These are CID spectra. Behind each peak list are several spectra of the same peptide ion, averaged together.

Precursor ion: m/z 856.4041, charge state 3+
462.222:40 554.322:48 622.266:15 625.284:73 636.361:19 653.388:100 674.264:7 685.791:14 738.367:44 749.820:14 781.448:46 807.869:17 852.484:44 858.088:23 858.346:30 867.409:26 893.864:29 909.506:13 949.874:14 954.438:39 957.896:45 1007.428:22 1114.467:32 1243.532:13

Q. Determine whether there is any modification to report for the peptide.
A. Yes; carbamidomethylation on C10 and carbamidomethylation on C14.

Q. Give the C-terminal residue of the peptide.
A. R, arginine.

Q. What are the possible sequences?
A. LAQQLVQAGC[Carbamidomethyl]QQQC[Carbamidomethyl]SEIYSEAR [0.99]

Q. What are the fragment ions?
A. 462.222 (y4), 554.322 (b5), 625.284 (y5), 636.361 (b6-NH3), 653.388 (b6), 685.791 (y11(2+)), 738.367 (y6), 749.820 (y12(2+)), 781.448 (b7), 852.484 (b8), 858.346 (y14(2+)), 867.409 (y7), 893.864 (y15(2+)), 909.506 (b9), 954.438 (y8), 957.896 (y16(2+)), 1007.428 (y17(2+)), 1114.467 (y9)

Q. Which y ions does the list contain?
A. y4, y5, y6, y7, y8, y9, y11, y12, y14, y15, y16 and y17.

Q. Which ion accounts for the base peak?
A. The peak at m/z 653.388 comes from b6, that is, the first 6 residues (LAQQLV), charge 1+.

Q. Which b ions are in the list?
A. b5, b6, b7, b8 and b9.